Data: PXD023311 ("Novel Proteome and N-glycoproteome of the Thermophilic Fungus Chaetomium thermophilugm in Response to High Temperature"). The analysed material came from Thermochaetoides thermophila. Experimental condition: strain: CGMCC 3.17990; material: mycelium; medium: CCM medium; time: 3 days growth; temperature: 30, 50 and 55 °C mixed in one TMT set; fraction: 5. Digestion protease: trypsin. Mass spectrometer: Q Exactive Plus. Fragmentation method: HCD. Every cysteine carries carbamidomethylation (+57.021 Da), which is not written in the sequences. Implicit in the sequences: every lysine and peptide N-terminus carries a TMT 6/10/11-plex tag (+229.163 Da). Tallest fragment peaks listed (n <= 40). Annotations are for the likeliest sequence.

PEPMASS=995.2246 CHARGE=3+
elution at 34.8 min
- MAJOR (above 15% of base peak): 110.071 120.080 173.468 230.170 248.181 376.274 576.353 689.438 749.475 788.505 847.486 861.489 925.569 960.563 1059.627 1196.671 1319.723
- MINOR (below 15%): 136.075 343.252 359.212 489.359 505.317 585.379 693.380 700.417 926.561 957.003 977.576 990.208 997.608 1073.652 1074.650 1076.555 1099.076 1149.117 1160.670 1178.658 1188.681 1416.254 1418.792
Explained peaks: 376.274 y1, 505.317 y2, 576.353 y3, 689.438 y4, 788.505 y5, 925.569 y6, 1196.671 y9, 343.252 b1, 700.417 b5, 847.486 b6, 960.563 b7, 1073.652 b8, 110.071 immonium H, 120.080 immonium F, 230.170 tag ion, 1074.650 b8 isotope
Best match: LVGNSFILNMVEQLAEAHVLAEK
Certainty: 0.99
Close rivals: none close
Modifications: only the fixed ones
Molecular formula: C129[13C]8H225N31[15N]2O38S
Calculated mass: 2982.6618 Da
Precursor mass error: -3.3 ppm
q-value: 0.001
Neutral mass: 2982.652 Da
Residues the ladder does not order: V2-S5, N9-L14, A15-A17